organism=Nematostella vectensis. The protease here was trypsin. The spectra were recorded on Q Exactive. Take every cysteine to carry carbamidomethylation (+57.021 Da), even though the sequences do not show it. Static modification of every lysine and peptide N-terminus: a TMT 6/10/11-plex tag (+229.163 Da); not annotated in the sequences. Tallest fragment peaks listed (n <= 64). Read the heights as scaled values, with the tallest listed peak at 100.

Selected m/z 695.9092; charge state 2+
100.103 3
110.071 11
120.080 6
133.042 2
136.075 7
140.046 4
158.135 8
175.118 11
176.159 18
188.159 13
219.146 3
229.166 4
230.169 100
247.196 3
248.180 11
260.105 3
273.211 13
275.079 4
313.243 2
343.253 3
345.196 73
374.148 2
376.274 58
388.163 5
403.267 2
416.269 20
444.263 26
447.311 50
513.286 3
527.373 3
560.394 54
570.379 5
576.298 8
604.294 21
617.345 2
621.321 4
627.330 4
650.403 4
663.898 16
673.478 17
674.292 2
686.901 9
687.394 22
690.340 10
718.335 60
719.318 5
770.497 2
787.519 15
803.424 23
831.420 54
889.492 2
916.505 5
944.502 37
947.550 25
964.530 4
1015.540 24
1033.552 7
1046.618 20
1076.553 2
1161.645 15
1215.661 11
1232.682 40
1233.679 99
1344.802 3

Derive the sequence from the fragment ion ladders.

Precursor m/z = 695.9092, charge = 2+, neutral mass = 1389.804 Da.

y ions read from the C-terminal end; the starting point is water plus a proton (19.018):
y1 376.274: +357.256 = K(+229.16)
y2 447.311: +71.037 = A
y3 560.394: +113.083 = L/I
y4 673.478: +113.084 = L/I
y5 787.519: +114.041 = N
y6 947.550: +160.031 = C(+57.02)
y7 1046.618: +99.068 = V
Mass difference, last y ion to MH+: 344.19 = D with the terminal +229.16

b ladder from the N-terminus, baseline proton = 1.007:
b1 345.196: +344.189 = D with the terminal +229.16
b2 444.263: +99.067 = V
b3 604.294: +160.031 = C(+57.02)
b4 718.335: +114.041 = N
b5 831.420: +113.085 = L/I
b6 944.502: +113.082 = L/I
b7 1015.540: +71.038 = A
Remaining mass between the last b ion and MH+ - H2O: 357.26 = K(+229.16)

The spectrum matches DVCNILAK, whose calculated mass is 1389.806 Da. These steps cannot tell L from I.

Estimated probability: 0.99
Fragment ions: 230.17 (cleaved tag), 345.20 (b1+), 718.34 (b4+), 376.27 (y1+), 560.39 (y3+), 831.42 (b5+), 447.31 (y2+), 944.50 (b6+), 444.26 (b2+), 947.55 (y6+), 1015.54 (b7+), 803.42 (a5+), 687.39 (precursor-NH3++), 604.29 (b3+), 416.27 (a2+), 1046.62 (y7+), 673.48 (y4+), 787.52 (y5+), 690.34 (a4+), 686.90 (precursor-H2O++), 576.30 (a3+), 388.16 (internal-CNI), 916.51 (a6+), 275.08 (internal-CN), 260.11 (internal-VC), 374.15 (internal-VCN), 133.04 (imm(C(cam))), 770.50 (y5-NH3+)